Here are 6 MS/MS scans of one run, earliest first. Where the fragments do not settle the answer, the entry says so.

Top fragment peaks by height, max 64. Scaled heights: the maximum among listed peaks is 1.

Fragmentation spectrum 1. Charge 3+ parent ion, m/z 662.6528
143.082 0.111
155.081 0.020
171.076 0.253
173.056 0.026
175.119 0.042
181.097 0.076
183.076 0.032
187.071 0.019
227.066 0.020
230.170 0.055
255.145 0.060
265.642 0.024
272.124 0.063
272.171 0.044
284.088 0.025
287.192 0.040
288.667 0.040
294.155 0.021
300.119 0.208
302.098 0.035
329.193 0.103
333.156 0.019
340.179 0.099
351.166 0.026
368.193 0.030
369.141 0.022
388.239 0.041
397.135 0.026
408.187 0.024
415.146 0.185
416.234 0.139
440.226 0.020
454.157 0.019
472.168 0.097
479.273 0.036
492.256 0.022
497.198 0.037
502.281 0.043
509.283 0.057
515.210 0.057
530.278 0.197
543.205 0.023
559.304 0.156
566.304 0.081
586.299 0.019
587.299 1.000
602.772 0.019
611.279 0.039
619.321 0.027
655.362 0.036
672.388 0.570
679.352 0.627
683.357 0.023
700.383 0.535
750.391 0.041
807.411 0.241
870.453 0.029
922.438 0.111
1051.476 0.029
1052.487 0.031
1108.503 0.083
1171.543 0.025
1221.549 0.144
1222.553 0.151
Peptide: unknown

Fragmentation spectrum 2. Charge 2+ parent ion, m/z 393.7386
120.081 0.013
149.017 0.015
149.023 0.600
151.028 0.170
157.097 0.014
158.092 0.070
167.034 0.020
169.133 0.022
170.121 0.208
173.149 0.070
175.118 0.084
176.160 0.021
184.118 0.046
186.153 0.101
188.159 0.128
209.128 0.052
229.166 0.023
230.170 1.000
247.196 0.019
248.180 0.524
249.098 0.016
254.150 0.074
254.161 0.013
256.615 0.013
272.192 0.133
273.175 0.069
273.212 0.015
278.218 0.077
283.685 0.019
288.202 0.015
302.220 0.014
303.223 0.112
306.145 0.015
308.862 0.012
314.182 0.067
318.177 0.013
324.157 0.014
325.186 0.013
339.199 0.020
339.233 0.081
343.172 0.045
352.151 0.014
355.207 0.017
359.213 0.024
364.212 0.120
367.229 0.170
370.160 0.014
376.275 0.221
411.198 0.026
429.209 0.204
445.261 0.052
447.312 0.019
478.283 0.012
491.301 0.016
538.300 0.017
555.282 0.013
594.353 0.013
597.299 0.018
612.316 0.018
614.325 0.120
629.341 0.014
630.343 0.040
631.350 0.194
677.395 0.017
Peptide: no reliable match

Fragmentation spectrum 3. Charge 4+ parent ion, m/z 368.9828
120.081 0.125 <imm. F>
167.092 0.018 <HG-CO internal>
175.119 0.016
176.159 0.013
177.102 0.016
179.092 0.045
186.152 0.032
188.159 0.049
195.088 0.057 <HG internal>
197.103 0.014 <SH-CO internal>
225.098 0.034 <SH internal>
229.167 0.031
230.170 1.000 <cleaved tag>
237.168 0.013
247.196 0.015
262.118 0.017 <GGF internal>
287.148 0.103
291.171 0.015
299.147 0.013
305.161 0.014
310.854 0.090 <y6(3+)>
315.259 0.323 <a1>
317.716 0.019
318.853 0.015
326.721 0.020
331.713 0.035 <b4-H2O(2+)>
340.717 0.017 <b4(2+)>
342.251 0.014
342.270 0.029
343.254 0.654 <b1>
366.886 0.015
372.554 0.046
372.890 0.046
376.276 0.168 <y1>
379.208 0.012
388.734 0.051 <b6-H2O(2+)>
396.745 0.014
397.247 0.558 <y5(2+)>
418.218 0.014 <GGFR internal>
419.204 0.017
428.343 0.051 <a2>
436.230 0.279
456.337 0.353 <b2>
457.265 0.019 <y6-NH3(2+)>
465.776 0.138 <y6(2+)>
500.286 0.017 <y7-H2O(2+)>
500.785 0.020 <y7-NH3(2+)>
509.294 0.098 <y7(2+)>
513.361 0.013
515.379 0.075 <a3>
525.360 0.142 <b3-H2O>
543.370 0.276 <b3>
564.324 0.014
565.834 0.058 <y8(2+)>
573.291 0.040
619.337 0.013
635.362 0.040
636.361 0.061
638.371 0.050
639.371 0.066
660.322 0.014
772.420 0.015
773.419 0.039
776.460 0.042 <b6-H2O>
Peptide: [+229.1629]-ILSHGGFRK[+229.1629]
Estimated confidence: moderate, 80%
Runners-up: other [very weak, 20%]

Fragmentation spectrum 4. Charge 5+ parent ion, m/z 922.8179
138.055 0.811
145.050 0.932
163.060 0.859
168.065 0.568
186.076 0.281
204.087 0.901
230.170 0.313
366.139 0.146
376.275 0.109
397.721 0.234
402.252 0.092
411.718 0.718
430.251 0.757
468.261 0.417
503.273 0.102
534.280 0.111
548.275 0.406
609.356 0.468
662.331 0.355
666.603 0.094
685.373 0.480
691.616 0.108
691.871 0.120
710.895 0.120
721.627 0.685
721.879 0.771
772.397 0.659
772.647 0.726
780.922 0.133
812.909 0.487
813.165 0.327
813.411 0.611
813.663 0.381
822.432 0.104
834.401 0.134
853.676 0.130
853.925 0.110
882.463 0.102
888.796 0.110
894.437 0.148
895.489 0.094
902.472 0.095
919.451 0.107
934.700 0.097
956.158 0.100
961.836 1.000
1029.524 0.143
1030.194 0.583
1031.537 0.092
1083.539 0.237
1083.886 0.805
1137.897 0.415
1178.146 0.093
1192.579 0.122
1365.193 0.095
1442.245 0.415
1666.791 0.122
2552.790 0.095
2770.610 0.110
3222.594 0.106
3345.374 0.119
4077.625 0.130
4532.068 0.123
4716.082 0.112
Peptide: unassigned

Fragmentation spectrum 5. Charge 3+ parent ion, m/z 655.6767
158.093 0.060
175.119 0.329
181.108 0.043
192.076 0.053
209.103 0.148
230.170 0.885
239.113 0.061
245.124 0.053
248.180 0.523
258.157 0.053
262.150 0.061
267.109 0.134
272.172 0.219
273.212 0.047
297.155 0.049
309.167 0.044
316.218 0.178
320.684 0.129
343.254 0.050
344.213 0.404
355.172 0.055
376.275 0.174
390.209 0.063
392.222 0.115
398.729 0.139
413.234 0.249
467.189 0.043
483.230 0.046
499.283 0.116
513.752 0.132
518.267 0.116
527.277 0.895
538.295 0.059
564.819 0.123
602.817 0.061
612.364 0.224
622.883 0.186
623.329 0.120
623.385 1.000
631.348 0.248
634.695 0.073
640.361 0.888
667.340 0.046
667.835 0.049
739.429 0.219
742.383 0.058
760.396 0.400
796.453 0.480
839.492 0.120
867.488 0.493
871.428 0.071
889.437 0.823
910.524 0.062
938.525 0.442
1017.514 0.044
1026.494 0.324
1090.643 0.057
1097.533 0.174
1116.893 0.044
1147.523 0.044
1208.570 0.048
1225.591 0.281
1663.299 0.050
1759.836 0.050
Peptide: not identified

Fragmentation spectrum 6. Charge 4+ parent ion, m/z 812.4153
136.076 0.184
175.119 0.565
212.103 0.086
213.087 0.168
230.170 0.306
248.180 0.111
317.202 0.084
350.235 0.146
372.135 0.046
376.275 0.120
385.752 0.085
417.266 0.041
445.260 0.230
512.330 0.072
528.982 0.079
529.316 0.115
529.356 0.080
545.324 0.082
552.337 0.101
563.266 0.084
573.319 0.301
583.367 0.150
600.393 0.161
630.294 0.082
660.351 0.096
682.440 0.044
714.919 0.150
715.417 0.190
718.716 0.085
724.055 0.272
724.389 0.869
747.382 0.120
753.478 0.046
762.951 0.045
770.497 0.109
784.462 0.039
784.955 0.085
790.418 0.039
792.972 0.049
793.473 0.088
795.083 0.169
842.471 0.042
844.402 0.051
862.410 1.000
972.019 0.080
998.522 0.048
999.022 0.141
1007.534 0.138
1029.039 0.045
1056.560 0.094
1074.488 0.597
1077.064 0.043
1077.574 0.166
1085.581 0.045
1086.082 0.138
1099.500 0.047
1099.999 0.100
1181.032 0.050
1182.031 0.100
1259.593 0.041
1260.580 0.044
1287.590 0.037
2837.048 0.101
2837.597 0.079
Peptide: unidentified
Some peaks fit a peptide that may have been co-isolated: [+229.1629]-SQQSSDPDPNC[+57.0215]VDRPVEGYLAVAVVRR (4+, m/z 811.66): y1 175.119, b2 445.260, y4 529.356, b3 573.319, y5 600.393, b4 660.351, b5 747.382, y7 770.497, b6 862.410, b8 1074.488

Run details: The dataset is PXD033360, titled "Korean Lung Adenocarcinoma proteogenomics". The sample was sourced from Homo sapiens. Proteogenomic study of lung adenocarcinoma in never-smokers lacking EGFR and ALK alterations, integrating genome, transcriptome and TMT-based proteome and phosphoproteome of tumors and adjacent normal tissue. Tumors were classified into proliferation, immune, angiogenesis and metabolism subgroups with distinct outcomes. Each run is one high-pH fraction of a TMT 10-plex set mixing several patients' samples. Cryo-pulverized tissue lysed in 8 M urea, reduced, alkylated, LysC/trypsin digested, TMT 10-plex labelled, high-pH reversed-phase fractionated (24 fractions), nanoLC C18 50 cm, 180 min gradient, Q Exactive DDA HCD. Recorded for this sample: material: lung tissue; clinical group: never-smoker lung adenocarcinoma without EGFR or ALK alteration; extract: tryptic peptides, high-pH reversed-phase fraction, global proteome; fraction: 4. Protein cleavage by trypsin. Instrument and fragmentation method: Q Exactive, HCD.